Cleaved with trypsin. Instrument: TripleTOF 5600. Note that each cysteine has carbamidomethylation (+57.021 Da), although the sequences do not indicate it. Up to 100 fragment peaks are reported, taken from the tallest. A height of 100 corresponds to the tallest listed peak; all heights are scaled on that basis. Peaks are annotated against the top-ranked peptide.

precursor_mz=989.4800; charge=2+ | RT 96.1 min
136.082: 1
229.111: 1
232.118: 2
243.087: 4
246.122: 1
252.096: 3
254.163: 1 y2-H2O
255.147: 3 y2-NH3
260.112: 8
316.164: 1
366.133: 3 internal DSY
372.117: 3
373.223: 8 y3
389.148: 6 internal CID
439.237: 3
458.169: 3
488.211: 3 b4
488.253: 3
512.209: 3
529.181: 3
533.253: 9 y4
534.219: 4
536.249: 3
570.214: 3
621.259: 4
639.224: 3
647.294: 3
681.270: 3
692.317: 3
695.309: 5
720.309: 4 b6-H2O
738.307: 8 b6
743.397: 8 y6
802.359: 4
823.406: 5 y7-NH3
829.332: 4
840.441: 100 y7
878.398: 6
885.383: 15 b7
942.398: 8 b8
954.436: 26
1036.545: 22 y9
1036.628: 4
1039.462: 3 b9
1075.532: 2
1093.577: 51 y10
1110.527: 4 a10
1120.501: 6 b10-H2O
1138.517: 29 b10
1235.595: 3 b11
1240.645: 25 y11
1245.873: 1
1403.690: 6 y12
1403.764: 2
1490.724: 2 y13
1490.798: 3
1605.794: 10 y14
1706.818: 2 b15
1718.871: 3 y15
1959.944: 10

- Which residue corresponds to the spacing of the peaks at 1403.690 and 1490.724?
  Here the gap is 87.034, a match for serine (S) with its residue mass of 87.032.

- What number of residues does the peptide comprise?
  17 residues.

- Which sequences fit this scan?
  1. VCIDSYFGPVPPLCTPR (almost certain)

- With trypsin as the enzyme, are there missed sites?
  Missed sites: 0.

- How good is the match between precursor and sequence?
  Taking 989.4817 as the calculated m/z, the error equals -1.7 ppm.

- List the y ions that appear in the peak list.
  y3, y4, y6, y7, y9, y10, y11, y12, y13, y14 and y15.

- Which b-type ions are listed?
  b4, b6, b7, b8, b9, b10, b11 and b15.